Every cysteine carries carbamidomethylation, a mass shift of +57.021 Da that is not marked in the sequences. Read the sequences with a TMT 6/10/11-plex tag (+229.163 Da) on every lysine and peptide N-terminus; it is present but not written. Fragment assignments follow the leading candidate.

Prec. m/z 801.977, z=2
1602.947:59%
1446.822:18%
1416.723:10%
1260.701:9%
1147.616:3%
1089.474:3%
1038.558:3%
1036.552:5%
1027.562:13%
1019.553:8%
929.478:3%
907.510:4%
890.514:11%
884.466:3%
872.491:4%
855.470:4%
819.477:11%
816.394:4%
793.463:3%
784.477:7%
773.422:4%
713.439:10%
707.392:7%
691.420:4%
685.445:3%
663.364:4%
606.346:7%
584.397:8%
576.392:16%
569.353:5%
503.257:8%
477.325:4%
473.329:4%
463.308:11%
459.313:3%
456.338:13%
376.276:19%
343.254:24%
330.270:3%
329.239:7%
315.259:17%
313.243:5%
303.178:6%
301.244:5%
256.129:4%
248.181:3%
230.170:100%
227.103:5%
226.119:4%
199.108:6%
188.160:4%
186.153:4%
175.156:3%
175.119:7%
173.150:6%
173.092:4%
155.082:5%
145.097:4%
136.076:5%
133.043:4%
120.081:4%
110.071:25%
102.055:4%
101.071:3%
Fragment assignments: y1 at 376.276, y2 at 463.308, y3 at 576.392, y4 at 691.420, y6 at 819.477, y7 at 890.514, y8 at 1019.553, y9 at 1147.616, y10 at 1260.701, b1 at 343.254, b2 at 456.338, b3 at 584.397, b4 at 713.439, b5 at 784.477, b8 at 1027.562, a1 at 315.259, a4 at 685.445, prec-17^2 at 793.463, prec at 1602.947, Imm-Q at 101.071, Imm-E at 102.055, cleaved tag at 230.170
Top hit: ILQEAGADISK [99%]
Mods: only the fixed ones | Chemical formula: C65[13C]8H125N15[15N]2O22 | Calculated monoisotopic mass: 1601.9394 Da | Share of listed intensity explained: 61% | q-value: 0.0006 | Organism: Homo sapiens | Measured neutral mass: 1601.939 Da | Order not fixed by the main ion series: G6-A7

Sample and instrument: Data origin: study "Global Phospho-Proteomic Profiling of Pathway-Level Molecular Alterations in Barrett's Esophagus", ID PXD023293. Sample organism: Homo sapiens. Enzyme: trypsin. These spectra were measured on Q Exactive HF-X. Fragments with a clear isotope pattern were recalculated as singly charged ions.